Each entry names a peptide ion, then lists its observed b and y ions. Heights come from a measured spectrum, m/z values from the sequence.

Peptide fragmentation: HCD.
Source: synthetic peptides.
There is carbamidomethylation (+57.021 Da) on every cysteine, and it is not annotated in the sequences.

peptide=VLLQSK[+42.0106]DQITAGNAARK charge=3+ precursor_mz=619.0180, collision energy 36
x = 147.113 | ab = 5 | ann = y1
x = 213.160 | ab = 61 | ann = b2
x = 280.169 | ab = 1 | ann = y5^2
x = 303.214 | ab = 1 | ann = y2
x = 308.680 | ab = 2 | ann = y6^2
x = 326.244 | ab = 6 | ann = b3
x = 344.198 | ab = 7 | ann = y7^2
x = 374.251 | ab = 5 | ann = y3
x = 394.722 | ab = 7 | ann = y8^2
x = 445.288 | ab = 8 | ann = y4
x = 454.302 | ab = 4 | ann = b4
x = 515.294 | ab = 2 | ann = y10^2
x = 572.807 | ab = 6 | ann = y11^2
x = 616.353 | ab = 48 | ann = y6
x = 657.860 | ab = 8 | ann = y12^2
x = 687.390 | ab = 50 | ann = y7
x = 701.376 | ab = 32 | ann = y13^2
x = 765.405 | ab = 12 | ann = y14^2
x = 788.437 | ab = 100 | ann = y8
x = 821.947 | ab = 18 | ann = y15^2
x = 878.489 | ab = 2 | ann = y16^2
x = 901.521 | ab = 30 | ann = y9
x = 954.525 | ab = 2 | ann = b8
x = 1029.580 | ab = 16 | ann = y10
x = 1144.607 | ab = 28 | ann = y11
x = 1314.712 | ab = 5 | ann = y12
x = 1401.745 | ab = 14 | ann = y13

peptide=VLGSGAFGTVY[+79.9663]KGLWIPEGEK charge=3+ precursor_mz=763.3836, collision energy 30
x = 147.113 | ab = 3 | ann = y1
x = 213.160 | ab = 38 | ann = b2
x = 270.181 | ab = 9 | ann = b3
x = 276.155 | ab = 1 | ann = y2
x = 333.177 | ab = 10 | ann = y3
x = 357.213 | ab = 2 | ann = b4
x = 462.219 | ab = 2 | ann = y4
x = 485.272 | ab = 2 | ann = b6
x = 559.272 | ab = 91 | ann = y5
x = 578.822 | ab = 1 | ann = y10^2
x = 632.340 | ab = 2 | ann = b7
x = 659.316 | ab = 4 | ann = b13^2
x = 672.356 | ab = 16 | ann = y6
x = 700.336 | ab = 4 | ann = y11^2
x = 749.871 | ab = 4 | ann = y12^2
x = 800.395 | ab = 6 | ann = y13^2
x = 828.905 | ab = 25 | ann = y14^2
x = 858.436 | ab = 12 | ann = y7
x = 902.440 | ab = 23 | ann = y15^2
x = 937.958 | ab = 7 | ann = y16^2
x = 966.469 | ab = 16 | ann = y17^2
x = 971.520 | ab = 2 | ann = y8
x = 1009.985 | ab = 12 | ann = y18^2
x = 1028.541 | ab = 9 | ann = y9
x = 1038.495 | ab = 100 | ann = y19^2
x = 1095.038 | ab = 14 | ann = y20^2
x = 1132.507 | ab = 1 | ann = b11
x = 1156.636 | ab = 4 | ann = y10
x = 1317.624 | ab = 1 | ann = b13
x = 1399.666 | ab = 3 | ann = y11

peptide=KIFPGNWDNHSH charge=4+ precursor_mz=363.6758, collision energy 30
x = 156.077 | ab = 100 | ann = y1
x = 190.587 | ab = 2 | ann = y3^2
x = 242.186 | ab = 7 | ann = b2
x = 243.109 | ab = 15 | ann = y2
x = 247.609 | ab = 4 | ann = y4^2
x = 305.122 | ab = 7 | ann = y5^2
x = 355.150 | ab = 6 | ann = y9^3
x = 380.168 | ab = 5 | ann = y3
x = 389.255 | ab = 54 | ann = b3
x = 398.162 | ab = 10 | ann = y6^2
x = 455.184 | ab = 4 | ann = y7^2
x = 483.694 | ab = 5 | ann = y8^2
x = 494.211 | ab = 8 | ann = y4
x = 532.221 | ab = 2 | ann = y9^2
x = 543.329 | ab = 5 | ann = b5
x = 609.238 | ab = 14 | ann = y5
x = 795.317 | ab = 4 | ann = y6

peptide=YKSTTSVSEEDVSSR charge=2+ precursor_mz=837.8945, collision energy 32
x = 175.119 | ab = 7 | ann = y1
x = 292.166 | ab = 38 | ann = b2
x = 349.183 | ab = 7 | ann = y3
x = 379.198 | ab = 15 | ann = b3
x = 448.251 | ab = 27 | ann = y4
x = 480.245 | ab = 4 | ann = b4
x = 563.278 | ab = 12 | ann = y5
x = 692.321 | ab = 11 | ann = y6
x = 756.363 | ab = 21 | ann = y14^2
x = 767.393 | ab = 7 | ann = b7
x = 821.364 | ab = 11 | ann = y7
x = 908.396 | ab = 55 | ann = y8
x = 1007.464 | ab = 19 | ann = y9
x = 1094.496 | ab = 41 | ann = y10
x = 1195.544 | ab = 35 | ann = y11
x = 1296.591 | ab = 30 | ann = y12
x = 1383.623 | ab = 100 | ann = y13

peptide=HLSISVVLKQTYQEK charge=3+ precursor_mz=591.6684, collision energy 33
x = 147.113 | ab = 58 | ann = y1
x = 251.150 | ab = 100 | ann = b2
x = 276.155 | ab = 22 | ann = y2
x = 338.182 | ab = 12 | ann = b3
x = 404.214 | ab = 12 | ann = y3
x = 451.266 | ab = 14 | ann = b4
x = 462.743 | ab = 21 | ann = y7^2
x = 519.285 | ab = 15 | ann = y8^2
x = 538.298 | ab = 31 | ann = b5
x = 567.277 | ab = 29 | ann = y4
x = 637.367 | ab = 65 | ann = b6
x = 661.869 | ab = 14 | ann = y11^2
x = 668.325 | ab = 55 | ann = y5
x = 736.435 | ab = 66 | ann = b7
x = 761.927 | ab = 40 | ann = y13^2
x = 796.384 | ab = 67 | ann = y6
x = 818.469 | ab = 21 | ann = y14^2
x = 849.519 | ab = 16 | ann = b8
x = 924.479 | ab = 70 | ann = y7
x = 1037.563 | ab = 39 | ann = y8
x = 1136.631 | ab = 19 | ann = y9
x = 1322.731 | ab = 6 | ann = y11